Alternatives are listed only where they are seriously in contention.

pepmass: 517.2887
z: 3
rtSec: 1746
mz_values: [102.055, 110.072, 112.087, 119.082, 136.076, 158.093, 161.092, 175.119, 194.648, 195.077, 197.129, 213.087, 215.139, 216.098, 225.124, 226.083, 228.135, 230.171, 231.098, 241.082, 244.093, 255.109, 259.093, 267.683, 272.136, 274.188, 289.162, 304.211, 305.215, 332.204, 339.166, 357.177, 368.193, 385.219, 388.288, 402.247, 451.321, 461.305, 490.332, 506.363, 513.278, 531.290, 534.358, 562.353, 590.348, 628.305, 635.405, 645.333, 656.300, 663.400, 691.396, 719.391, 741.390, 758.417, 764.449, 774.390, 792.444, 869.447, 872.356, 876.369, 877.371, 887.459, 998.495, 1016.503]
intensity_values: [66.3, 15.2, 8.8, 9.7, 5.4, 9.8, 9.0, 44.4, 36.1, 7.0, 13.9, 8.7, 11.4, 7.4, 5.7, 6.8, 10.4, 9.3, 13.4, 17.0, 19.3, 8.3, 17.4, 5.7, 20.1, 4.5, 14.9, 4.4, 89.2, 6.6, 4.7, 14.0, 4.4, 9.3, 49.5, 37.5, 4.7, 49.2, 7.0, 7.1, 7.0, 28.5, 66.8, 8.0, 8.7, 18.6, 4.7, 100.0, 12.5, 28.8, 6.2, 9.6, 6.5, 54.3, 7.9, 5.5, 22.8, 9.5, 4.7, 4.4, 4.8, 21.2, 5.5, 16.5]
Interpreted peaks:
175.119 → y1 +R
289.162 → y2 +N
402.247 → y3 +L
531.290 → y4 +E
645.333 → y5 +N
758.417 → y6 +I
887.459 → y7 +E
1016.503 → y8 +E
534.358 → b2 +TK[+304.2071]
267.683 → b2++
663.400 → b3 +E
332.204 → b3++
792.444 → b4 +E
158.093 → y1-NH3
272.136 → y2-NH3
385.219 → y3-NH3
513.278 → y4-H2O
628.305 → y5-NH3
741.390 → y6-NH3
869.447 → y7-H2O
998.495 → y8-H2O
506.363 → a2
635.405 → a3
764.449 → a4
216.098 → int NE-CO
226.083 → int NE-H2O
228.135 → int IN
231.098 → int EE-CO
241.082 → int EE-H2O
244.093 → int NE
259.093 → int EE
339.166 → int EIN-H2O
357.177 → int EIN
562.353 → int K[+304.2071]E
691.396 → int K[+304.2071]EE
102.055 → immonium E
112.087 → immonium R-NH3
305.215 → cleaved tag
Best candidate: TK[+304.2071]EEINELNR (0.99)
PTMs: a TMTpro tag on K2; Mass error: +0.7 ppm; Bonds covered: 8 of 9; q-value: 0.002; Neutral mass: 1548.844 Da; Residues the ladder does not order: T1-K2

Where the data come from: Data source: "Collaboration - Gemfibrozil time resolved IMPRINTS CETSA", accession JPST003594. The specimen is from Homo sapiens. Conditions of this sample: strain: PC3; fraction: 18. The proteins were cleaved with trypsin. Instrument = Q Exactive; fragmentation = HCD.